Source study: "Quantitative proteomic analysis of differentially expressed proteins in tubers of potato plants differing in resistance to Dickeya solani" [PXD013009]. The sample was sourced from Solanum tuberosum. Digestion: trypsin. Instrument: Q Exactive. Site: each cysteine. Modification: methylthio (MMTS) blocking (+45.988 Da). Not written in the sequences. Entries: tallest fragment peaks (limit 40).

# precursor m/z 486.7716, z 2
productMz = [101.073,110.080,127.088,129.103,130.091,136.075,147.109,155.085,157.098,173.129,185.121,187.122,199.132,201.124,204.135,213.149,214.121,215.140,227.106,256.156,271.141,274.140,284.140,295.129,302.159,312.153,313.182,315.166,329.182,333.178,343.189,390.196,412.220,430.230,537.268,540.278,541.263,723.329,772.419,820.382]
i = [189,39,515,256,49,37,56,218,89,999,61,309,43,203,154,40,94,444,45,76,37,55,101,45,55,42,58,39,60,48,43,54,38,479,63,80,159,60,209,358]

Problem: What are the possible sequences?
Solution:
1. TVTIQPEGK: 99%

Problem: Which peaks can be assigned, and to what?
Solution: 129.103 (y1-H2O), 173.129 (a2), 201.124 (b2), 204.135 (y2), 215.140 (internal-TI), 315.166 (y3-H2O), 333.178 (y3), 412.220 (y4-H2O), 430.230 (y4), 540.278 (y5-H2O), 541.263 (y5-NH3), 772.419 (y7)

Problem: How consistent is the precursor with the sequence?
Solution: Expected m/z 486.7717; deviation -0.1 ppm.

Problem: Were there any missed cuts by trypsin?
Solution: Zero.

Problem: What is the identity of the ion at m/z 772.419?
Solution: The m/z 772.419 peak is y7, meaning the last 7 residues (TIQPEGK), charge 1+.

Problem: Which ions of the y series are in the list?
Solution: y2, y3, y4 and y7.